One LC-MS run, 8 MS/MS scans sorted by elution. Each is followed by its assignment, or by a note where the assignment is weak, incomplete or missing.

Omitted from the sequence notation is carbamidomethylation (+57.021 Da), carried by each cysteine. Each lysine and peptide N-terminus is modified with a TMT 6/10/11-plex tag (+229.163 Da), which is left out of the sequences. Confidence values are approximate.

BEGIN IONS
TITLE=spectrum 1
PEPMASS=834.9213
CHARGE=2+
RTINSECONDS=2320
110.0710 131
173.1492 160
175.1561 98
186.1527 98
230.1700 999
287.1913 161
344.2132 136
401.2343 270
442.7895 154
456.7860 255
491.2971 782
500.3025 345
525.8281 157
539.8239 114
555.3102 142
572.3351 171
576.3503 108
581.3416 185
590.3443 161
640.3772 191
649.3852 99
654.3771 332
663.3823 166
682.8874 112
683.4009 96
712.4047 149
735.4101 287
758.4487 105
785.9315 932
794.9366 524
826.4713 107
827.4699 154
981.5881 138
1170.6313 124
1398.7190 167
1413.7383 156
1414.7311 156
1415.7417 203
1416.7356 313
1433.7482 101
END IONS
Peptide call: GGGPGKS[Phospho]PTQGST (very high)
Bonds covered: 5 of 12
Marked peaks: 230.17 -> whole tag | 785.93 -> parent-H3PO4^2+ | 491.30 -> b7-H3PO4^2+ | 654.38 -> b10-H3PO4^2+ | 401.23 -> b3 | 456.79 -> b6^2+ | 590.34 -> b9-H3PO4^2+ | 287.19 -> b1 | 555.31 -> b5 | 981.59 -> b7-H3PO4 | 344.21 -> b2 | 1170.63 -> y10-H3PO4 | 539.82 -> b8-H3PO4^2+ | 682.89 -> b11-H3PO4^2+

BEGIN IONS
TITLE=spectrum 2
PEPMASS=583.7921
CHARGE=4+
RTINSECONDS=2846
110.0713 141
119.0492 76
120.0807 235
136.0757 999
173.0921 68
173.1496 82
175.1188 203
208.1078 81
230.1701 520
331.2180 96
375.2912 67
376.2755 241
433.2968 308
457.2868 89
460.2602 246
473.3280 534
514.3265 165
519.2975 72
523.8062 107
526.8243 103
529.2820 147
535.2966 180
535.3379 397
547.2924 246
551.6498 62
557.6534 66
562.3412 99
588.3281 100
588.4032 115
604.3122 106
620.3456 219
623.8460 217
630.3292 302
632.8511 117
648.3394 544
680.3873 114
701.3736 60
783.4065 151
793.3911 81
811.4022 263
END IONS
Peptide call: TESTYLAEM[Oxidation]HRQS[Phospho]PK (very high)
Bonds covered: 7 of 14
Marked peaks: 136.08 -> imm. Y | 648.34 -> b4 | 473.33 -> y2 | 230.17 -> whole tag | 630.33 -> b4-H2O | 811.40 -> b5 | 460.26 -> b2 | 547.29 -> b3 | 376.28 -> y1 | 620.35 -> a4 | 783.41 -> a5 | 529.28 -> b3-H2O | 110.07 -> imm. H | 331.22 -> b1 | 793.39 -> b5-H2O | 519.30 -> a3

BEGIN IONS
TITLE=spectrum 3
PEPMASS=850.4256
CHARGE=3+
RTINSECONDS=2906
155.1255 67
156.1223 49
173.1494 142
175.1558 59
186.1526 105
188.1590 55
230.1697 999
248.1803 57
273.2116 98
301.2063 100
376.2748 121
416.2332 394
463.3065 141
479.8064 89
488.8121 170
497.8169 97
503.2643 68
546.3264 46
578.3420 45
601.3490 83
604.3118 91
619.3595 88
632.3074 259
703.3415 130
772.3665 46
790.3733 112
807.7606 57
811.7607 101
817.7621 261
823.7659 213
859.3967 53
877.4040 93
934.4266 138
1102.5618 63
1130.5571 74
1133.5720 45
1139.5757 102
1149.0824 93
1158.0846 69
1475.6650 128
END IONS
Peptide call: ADSEASSGPVTEDKSS[Phospho]SK (low) or ADSEASSGPVTEDKS[Phospho]SSK (low)
Marked peaks, taking the likeliest candidate: 230.17 -> whole tag | 416.23 -> b2 | 817.76 -> parent-H3PO4^3+ | 632.31 -> b4 | 488.81 -> y5-H3PO4^2+ | 463.31 -> y2 | 934.43 -> b8 | 703.34 -> b5 | 1475.67 -> b13 | 376.27 -> y1 | 790.37 -> b6 | 301.21 -> b1 | 273.21 -> a1 | 877.40 -> b7 | 604.31 -> a4 | 619.36 -> y4-H3PO4 | 1130.56 -> b10 | 503.26 -> b3 | 859.40 -> b7-H2O | 546.33 -> y6-H3PO4^2+ | 772.37 -> b6-H2O

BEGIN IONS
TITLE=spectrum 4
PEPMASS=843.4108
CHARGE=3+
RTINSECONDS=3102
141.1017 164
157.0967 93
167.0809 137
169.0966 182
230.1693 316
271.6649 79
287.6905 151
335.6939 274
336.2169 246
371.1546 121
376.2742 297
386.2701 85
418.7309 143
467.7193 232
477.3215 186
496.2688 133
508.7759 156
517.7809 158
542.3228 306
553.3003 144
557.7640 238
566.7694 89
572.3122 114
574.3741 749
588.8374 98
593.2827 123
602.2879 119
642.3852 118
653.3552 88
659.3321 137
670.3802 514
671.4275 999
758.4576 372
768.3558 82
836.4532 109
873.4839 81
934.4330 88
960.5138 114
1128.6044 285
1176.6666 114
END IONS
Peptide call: RSS[Phospho]QPS[Phospho]PTAVPASDSPPTK (low) or RS[Phospho]SQPS[Phospho]PTAVPASDSPPTK (low)
Marked peaks, taking the likeliest candidate: 671.43 -> y4 | 574.37 -> y3 | 670.38 -> b4-H3PO4 | 758.46 -> y5 | 230.17 -> whole tag | 542.32 -> b3-H3PO4 | 376.27 -> y1 | 1128.60 -> y9 | 335.69 -> b4-H3PO4^2+ | 336.22 -> y4^2+ | 467.72 -> b6-H3PO4^2+ | 477.32 -> y2 | 169.10 -> PA internal | 141.10 -> PA-CO internal | 287.69 -> y3^2+ | 371.15 -> PASD internal | 602.29 -> b9-H3PO4^2+ | 960.51 -> y7 | 566.77 -> b8-H3PO4^2+ | 934.43 -> b6-H3PO4 | 386.27 -> b1 | 768.36 -> b4 | 873.48 -> y6 | 271.66 -> b3-H3PO4^2+

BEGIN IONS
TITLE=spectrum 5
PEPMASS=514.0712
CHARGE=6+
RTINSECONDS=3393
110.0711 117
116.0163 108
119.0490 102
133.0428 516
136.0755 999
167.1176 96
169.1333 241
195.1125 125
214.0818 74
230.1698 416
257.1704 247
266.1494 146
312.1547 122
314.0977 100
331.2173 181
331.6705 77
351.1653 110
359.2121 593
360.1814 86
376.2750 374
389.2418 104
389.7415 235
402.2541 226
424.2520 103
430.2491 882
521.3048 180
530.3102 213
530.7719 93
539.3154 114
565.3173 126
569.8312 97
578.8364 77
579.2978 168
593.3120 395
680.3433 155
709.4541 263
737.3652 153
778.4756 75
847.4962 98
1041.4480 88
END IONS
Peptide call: EAYSGCSGPVDSECPPPPSS[Phospho]PVHK (very high)
Bonds covered: 11 of 23
Marked peaks: 136.08 -> imm. Y | 430.25 -> b2 | 359.21 -> b1 | 133.04 -> imm. C(cam) | 230.17 -> whole tag | 593.31 -> b3 | 376.28 -> y1 | 709.45 -> y4 | 257.17 -> y2^2+ | 389.74 -> y5-H3PO4^2+ | 402.25 -> a2 | 530.31 -> y8-H3PO4^2+ | 331.22 -> a1 | 579.30 -> y8^2+ | 680.34 -> b4 | 737.37 -> b5 | 565.32 -> a3 | 195.11 -> PP internal | 312.15 -> PVD internal | 110.07 -> imm. H | 167.12 -> PP-CO internal | 530.77 -> y7^2+ | 1041.45 -> b8 | 578.84 -> y9-H3PO4^2+ | 778.48 -> y5-H3PO4

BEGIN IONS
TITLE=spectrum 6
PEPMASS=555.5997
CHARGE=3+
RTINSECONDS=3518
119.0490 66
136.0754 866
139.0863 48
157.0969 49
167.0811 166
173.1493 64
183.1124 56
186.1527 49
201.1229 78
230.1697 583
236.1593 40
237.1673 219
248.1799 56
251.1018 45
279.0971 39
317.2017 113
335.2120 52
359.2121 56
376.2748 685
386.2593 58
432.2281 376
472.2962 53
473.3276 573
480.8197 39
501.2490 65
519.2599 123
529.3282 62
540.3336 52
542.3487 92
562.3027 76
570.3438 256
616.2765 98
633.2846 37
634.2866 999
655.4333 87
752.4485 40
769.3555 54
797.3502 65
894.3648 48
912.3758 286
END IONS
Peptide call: SDSDYDLS[Phospho]PK (very high)
Bonds covered: 8 of 9; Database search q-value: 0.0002
Marked peaks: 634.29 -> b4 | 136.08 -> imm. Y | 376.27 -> y1 | 230.17 -> whole tag | 473.33 -> y2 | 432.23 -> b2 | 912.38 -> b6 | 237.17 -> y2^2+ | 519.26 -> b3 | 317.20 -> b1 | 616.28 -> b4-H2O | 542.35 -> y3-H3PO4 | 655.43 -> y4-H3PO4 | 797.35 -> b5 | 501.25 -> b3-H2O | 769.36 -> a5 | 894.36 -> b6-H2O | 251.10 -> DY-CO internal | 279.10 -> DY internal

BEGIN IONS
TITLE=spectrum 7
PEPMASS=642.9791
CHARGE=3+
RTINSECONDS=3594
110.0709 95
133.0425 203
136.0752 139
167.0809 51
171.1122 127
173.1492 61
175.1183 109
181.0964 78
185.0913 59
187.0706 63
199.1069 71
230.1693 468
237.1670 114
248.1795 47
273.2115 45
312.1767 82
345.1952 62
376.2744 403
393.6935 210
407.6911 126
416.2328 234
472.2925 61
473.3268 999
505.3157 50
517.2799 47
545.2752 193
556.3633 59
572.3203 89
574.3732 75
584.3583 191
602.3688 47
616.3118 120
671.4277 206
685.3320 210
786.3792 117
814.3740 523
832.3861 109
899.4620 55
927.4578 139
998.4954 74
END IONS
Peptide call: ADEAS[Phospho]ELACPTPK (very high)
Bonds covered: 7 of 12; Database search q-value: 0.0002
Marked peaks: 473.33 -> y2 | 814.37 -> b6-H3PO4 | 230.17 -> whole tag | 376.27 -> y1 | 416.23 -> b2 | 685.33 -> b5-H3PO4 | 671.43 -> y4 | 133.04 -> imm. C(cam) | 545.28 -> b3 | 927.46 -> b7-H3PO4 | 171.11 -> PT-CO internal | 616.31 -> b4 | 237.17 -> y2^2+ | 181.10 -> PT-H2O internal | 574.37 -> y3 | 998.50 -> b8-H3PO4 | 199.11 -> PT internal | 556.36 -> y3-H2O | 517.28 -> a3 | 273.21 -> a1

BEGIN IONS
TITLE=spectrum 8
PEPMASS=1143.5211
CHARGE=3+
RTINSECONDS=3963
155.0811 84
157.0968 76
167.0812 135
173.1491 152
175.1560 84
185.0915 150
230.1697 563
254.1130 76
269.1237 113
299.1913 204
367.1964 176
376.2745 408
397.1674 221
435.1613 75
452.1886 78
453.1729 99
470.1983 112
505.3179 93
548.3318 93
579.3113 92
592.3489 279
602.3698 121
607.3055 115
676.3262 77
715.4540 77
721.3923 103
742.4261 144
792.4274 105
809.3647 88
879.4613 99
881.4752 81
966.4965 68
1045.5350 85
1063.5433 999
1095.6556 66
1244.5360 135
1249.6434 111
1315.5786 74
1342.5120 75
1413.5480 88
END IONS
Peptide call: S[Phospho]PISDNSGCDAPGNSNPSLSVPSSAESEK (very high)
Bonds covered: 14 of 28; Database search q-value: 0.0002
Marked peaks: 1063.54 -> y8 | 230.17 -> whole tag | 376.27 -> y1 | 592.35 -> y3 | 397.17 -> b1 | 185.09 -> PS internal | 167.08 -> PS-H2O internal | 1244.54 -> b10-H3PO4 | 607.31 -> b3 | 269.12 -> PGN internal | 470.20 -> PGNSN internal | 1249.64 -> y10 | 792.43 -> y5 | 721.39 -> y4 | 879.46 -> y6 | 505.32 -> y2 | 579.31 -> a3 | 1413.55 -> b11 | 809.36 -> b5 | 1045.54 -> y8-H2O | 155.08 -> PG internal | 676.33 -> b4-H2O | 157.10 -> PS-CO internal | 1342.51 -> b10 | 1315.58 -> b11-H3PO4 | 966.50 -> y7

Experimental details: Source species: Homo sapiens. Sample details: material: biliary tract cancer cells; strain: KKU-100; time: 15 min; extract: Fe(III)-IMAC phosphopeptide enrichment. Digestion was done with trypsin. The instrument in this experiment was Q Exactive.